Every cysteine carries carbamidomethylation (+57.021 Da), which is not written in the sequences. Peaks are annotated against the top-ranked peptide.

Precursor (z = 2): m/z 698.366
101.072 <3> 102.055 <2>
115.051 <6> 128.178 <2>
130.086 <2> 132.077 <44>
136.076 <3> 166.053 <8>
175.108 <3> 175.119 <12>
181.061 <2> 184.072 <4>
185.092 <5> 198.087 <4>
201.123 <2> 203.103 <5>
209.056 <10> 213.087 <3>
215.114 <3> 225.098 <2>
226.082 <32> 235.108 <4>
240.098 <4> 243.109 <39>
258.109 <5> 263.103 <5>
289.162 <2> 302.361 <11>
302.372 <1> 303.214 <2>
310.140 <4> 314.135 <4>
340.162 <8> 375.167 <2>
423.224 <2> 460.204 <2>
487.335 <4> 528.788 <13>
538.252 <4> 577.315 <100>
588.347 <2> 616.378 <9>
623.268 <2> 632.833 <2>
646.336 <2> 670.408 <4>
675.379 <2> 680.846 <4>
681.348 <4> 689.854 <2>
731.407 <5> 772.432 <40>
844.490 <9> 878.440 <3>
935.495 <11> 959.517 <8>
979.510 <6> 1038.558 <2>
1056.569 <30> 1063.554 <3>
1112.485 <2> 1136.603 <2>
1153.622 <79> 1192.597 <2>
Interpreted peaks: 175.119: y1 +R; 303.214: y2 +K; 487.335: y4 +AL; 616.378: y5 +E; 731.407: y6 +D; 844.490: y7 +L; 959.517: y8 +D; 1056.569: y9 +P; 528.788: y9 2+; 1153.622: y10 +P; 577.315: y10 2+; 243.109: b2 +NQ; 340.162: b3 +P; 1038.558: y9-H2O; 1136.603: y10-NH3; 632.833: y11-NH3 2+; 225.098: b2-H2O; 226.082: b2-NH3; 215.114: a2; 689.854: p-NH3 2+; 185.092: PD-CO internal; 213.087: PD internal; 310.140: PPD internal; 423.224: PPDL internal; 538.252: PPDLD internal; 101.072: Q immonium; 102.055: E immonium
Rank 1: NQPPDLDEALKR, almost certain
Explained intensity: 64%
Cleavages seen: 9 of 11
Protein: Protein HflK (hflK, A0A378K252)
Residues whose order the peaks leave open: N1-Q2, A9-L10
Likely interfering peptide: TTEQYPSSLVNR, 2+, precursor 697.85. Ions: 203.103: b2; 289.162: y2; 460.204: b4; 588.347: y5; 623.268: b5; 675.379: y6; 772.432: y7; 935.495: y8; 1063.554: y9; 1192.597: y10

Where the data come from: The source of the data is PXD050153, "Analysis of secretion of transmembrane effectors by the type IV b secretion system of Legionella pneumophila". The biological source of the sample is Legionella pneumophila. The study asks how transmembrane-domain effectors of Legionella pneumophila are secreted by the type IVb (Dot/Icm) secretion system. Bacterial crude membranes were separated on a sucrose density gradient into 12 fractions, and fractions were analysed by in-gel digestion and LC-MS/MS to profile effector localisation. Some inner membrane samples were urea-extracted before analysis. Digestion: trypsin. The mass spectrometer used was Q Exactive, with HCD as the fragmentation method.